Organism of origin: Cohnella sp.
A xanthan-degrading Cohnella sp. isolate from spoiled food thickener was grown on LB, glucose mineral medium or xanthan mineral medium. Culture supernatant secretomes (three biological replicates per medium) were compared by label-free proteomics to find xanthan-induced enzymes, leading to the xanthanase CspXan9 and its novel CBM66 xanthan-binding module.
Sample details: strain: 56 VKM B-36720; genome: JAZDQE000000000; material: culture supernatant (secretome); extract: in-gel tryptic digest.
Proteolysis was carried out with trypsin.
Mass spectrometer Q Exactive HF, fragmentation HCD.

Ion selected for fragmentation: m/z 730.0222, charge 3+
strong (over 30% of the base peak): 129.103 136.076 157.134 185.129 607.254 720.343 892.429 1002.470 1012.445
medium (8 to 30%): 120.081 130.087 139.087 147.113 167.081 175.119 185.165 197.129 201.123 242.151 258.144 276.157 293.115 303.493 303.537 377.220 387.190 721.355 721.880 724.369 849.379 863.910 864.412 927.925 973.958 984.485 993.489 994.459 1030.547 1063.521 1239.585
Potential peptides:
* ALGYGPFDKNIYELSDEEK (prob. 0.99)
Modified residues: none
Chemical formula: C99H146N22O34
Bond coverage: 12 of 18
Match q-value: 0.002
Neutral mass: 2187.045 Da
Termini: one end was not made by the enzyme
Order not fixed by the main ion series: A1-L2, Y4-G5, P6-K9, S15-D16
Explained peaks: 120.081 [Imm-F]; 129.103 [y1-H2O]; 130.087 [y1-NH3]; 136.076 [Imm-Y]; 147.113 [y1]; 157.134 [a2]; 185.129 [b2]; 201.123 [int LS]; 242.151 [b3]; 258.144 [y2-H2O]; 276.157 [y2]; 293.115 [int YE]; 387.190 [y3-H2O]; 607.254 [y5]; 720.343 [y6]; 849.379 [y7]; 863.910 [y14++]; 864.412 [y14++ M+1]; 892.429 [b16++]; 973.958 [y16++]; 1002.470 [y17++]; 1012.445 [y8]; 1063.521 [b10]; 1239.585 [y10]